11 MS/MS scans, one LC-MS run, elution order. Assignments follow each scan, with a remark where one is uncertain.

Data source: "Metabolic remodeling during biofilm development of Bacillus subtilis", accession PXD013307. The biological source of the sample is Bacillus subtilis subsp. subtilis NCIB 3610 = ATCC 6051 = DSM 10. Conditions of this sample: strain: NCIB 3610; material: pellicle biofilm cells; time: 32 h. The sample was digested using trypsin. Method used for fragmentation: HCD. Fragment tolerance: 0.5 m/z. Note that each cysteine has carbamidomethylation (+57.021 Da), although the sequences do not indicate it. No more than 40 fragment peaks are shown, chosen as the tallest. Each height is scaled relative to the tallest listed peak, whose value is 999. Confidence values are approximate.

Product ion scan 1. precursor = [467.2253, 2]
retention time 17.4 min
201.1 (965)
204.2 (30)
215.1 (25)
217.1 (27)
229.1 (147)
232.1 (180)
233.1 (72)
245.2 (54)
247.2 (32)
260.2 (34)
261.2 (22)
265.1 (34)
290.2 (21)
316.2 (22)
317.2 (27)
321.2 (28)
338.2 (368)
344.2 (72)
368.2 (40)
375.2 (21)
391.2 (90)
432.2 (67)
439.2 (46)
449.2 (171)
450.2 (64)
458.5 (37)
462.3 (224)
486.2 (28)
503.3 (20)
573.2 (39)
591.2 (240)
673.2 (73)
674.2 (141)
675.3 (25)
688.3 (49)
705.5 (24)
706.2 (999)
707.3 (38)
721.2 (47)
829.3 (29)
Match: not identified
Precursor neutral mass: 932.436 Da

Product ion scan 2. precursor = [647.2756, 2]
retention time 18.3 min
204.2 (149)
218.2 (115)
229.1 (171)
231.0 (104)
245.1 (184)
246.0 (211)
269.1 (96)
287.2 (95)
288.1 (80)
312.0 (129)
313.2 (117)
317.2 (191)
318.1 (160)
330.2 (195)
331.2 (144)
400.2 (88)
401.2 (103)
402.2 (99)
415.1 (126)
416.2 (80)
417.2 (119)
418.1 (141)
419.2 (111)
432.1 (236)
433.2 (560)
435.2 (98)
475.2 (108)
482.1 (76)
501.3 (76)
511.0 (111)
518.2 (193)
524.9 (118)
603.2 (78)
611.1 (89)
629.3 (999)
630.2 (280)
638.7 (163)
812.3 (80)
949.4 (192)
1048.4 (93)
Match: NMVHEEDYEK - 0.75
Precursor neutral mass: 1292.537 Da
Marked peaks: {"a2": 218.2, "b2-NH3": 229.1, "b2": 246.0, "a3": 317.2, "y7²⁺": 475.2, "b4": 482.1, "y8²⁺": 524.9, "y6": 812.3, "y7": 949.4, "y8": 1048.4}

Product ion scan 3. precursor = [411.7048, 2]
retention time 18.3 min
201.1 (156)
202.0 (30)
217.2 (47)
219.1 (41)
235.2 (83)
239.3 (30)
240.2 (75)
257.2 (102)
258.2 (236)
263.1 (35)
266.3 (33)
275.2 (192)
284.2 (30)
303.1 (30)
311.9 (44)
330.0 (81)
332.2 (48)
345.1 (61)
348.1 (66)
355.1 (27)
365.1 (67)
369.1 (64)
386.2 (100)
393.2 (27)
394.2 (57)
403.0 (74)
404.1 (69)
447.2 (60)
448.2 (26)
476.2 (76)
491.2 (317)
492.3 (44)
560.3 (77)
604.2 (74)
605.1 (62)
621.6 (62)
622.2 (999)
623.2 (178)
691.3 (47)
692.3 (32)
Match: SIMSEQK - 0.80
Precursor neutral mass: 821.395 Da
Marked peaks: {"b2": 201.1, "y2-H2O": 257.2, "y2-NH3": 258.2, "y2": 275.2, "b3": 332.2, "y3-H2O": 386.2, "y4": 491.2, "y4 isotope": 492.3, "y5-H2O": 604.2, "y5": 622.2, "y5 isotope": 623.2}

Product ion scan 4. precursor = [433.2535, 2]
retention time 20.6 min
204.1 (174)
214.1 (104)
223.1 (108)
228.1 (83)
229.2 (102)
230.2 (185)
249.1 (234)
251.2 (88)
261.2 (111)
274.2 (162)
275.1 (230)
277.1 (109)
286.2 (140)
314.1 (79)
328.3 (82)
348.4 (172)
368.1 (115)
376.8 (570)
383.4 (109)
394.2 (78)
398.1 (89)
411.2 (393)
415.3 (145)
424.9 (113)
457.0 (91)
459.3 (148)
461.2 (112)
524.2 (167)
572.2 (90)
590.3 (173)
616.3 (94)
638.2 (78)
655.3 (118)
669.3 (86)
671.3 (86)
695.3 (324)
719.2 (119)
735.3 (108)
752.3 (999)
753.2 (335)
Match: IGGNLHVR - 0.95
Chemical formula: C37H64N14O10 | Explained intensity: 51% | Species: Bacillus subtilis | Precursor neutral mass: 864.492 Da
Marked peaks: {"b3": 228.1, "y2": 274.2, "a4": 314.1, "y6²⁺": 348.4, "y7²⁺": 376.8, "y3-NH3": 394.2, "y3": 411.2, "y4": 524.2, "y5": 638.2, "y6": 695.3, "y7-NH3": 735.3, "y7": 752.3, "y7 isotope": 753.2}

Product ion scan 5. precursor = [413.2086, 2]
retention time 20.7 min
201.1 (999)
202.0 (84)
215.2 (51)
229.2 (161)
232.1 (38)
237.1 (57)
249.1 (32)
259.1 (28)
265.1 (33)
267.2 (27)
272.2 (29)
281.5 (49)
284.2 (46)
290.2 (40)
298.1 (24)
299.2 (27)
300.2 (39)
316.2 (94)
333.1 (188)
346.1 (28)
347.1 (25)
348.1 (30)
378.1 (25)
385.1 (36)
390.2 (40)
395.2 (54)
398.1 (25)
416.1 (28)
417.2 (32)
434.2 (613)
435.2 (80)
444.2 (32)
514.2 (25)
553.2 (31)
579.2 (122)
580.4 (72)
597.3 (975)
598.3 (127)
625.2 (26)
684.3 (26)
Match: DLYTTGR - 0.80
Precursor neutral mass: 824.403 Da
Marked peaks: {"a2": 201.1, "y2-NH3": 215.2, "b2": 229.2, "y2": 232.1, "y3-NH3": 316.2, "y3": 333.1, "y4-H2O": 416.1, "y4-NH3": 417.2, "y4": 434.2, "y4 isotope": 435.2, "y5-H2O": 579.2, "y5": 597.3, "y5 isotope": 598.3}

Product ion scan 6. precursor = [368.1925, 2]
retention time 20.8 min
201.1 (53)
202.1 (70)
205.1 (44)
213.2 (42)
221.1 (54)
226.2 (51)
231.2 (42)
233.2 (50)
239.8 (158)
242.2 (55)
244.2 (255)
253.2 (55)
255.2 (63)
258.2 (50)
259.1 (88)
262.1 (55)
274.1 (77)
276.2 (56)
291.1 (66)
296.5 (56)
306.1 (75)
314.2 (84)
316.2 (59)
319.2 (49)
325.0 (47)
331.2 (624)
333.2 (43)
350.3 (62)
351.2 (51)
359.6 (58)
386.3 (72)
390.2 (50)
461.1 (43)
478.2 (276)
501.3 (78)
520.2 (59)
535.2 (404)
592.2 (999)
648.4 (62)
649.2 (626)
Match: SRSNSGK - 0.25
Precursor neutral mass: 734.370 Da
Marked peaks: {"b2-H2O": 226.2, "b2": 244.2, "y3": 291.1, "b3-NH3": 314.2, "b3": 331.2, "y6": 648.4}

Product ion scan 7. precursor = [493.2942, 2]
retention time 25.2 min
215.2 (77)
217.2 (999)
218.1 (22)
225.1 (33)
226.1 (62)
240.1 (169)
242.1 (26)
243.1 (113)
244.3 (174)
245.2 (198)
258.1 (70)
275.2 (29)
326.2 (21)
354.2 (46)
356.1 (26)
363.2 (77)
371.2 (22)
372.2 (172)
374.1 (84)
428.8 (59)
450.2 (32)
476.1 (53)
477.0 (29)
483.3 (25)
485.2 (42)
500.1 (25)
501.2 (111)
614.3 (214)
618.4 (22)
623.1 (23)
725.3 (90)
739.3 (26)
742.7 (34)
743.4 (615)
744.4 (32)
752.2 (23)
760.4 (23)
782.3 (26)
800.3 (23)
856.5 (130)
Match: ELGRTPKGK - 0.35; else EREAKKPK - 0.05
More than one sequence is compatible with the scan.
Precursor neutral mass: 984.574 Da
Marked peaks (first sequence): {"b2-H2O": 225.1, "b2": 243.1, "y7²⁺": 372.2, "y8²⁺": 428.8, "y7-H2O": 725.3, "y7": 743.4, "y7 isotope": 744.4, "b7": 782.3, "y8": 856.5}

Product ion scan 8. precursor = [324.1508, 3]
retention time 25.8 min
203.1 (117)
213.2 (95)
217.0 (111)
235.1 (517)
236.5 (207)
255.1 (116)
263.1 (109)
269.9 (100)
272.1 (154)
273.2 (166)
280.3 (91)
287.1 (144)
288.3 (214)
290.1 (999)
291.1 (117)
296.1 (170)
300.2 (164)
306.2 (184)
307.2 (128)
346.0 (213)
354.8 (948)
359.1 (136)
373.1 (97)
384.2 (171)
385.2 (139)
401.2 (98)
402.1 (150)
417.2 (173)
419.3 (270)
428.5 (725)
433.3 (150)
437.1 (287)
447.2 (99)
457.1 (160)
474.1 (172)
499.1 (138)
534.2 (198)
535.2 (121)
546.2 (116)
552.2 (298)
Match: DFRDFDR - 0.85
Chemical formula: C42H59N13O14 | Explained intensity: 50% | Species: Bacillus subtilis | Precursor neutral mass: 969.431 Da
Marked peaks: {"a2": 235.1, "b2": 263.1, "y2-H2O": 272.1, "y2": 290.1, "y5²⁺": 354.8, "b3-NH3": 402.1, "y6²⁺": 428.5, "y3": 437.1, "b4": 534.2, "y4": 552.2}

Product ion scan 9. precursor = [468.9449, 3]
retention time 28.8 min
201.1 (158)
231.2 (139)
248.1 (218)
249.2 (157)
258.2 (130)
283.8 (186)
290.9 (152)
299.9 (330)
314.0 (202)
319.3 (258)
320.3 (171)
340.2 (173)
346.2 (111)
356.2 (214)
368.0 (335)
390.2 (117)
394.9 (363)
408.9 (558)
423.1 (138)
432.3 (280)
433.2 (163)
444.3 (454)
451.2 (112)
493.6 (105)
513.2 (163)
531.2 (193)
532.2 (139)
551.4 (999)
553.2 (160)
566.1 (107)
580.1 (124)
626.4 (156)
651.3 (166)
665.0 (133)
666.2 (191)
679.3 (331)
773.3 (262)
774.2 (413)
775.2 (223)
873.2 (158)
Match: none found
Precursor neutral mass: 1403.813 Da

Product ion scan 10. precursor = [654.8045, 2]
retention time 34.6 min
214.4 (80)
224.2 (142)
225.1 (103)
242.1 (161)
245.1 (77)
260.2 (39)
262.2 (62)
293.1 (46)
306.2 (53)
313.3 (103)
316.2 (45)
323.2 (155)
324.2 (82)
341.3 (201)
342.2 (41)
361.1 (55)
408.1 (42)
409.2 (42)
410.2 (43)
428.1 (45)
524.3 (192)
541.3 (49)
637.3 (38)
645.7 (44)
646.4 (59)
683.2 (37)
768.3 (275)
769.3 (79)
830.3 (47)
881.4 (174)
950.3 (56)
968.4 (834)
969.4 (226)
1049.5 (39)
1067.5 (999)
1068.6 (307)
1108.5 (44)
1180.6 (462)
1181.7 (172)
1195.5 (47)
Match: LSDYYEEYVK - 0.80
Precursor neutral mass: 1307.594 Da
Marked peaks: {"b3": 316.2, "parent-H2O²⁺": 645.7, "y6": 830.3, "y8": 1108.5, "y9": 1195.5}

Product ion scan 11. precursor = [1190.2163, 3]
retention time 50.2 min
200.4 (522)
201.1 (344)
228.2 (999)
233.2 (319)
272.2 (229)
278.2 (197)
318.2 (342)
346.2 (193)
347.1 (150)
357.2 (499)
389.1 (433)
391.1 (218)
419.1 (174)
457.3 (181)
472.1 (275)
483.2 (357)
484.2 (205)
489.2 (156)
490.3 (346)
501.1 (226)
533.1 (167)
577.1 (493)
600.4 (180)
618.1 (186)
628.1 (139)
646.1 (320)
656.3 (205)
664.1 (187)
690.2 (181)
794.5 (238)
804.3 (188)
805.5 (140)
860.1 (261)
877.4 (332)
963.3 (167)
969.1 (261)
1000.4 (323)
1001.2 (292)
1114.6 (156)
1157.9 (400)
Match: no reliable match
Precursor neutral mass: 3567.627 Da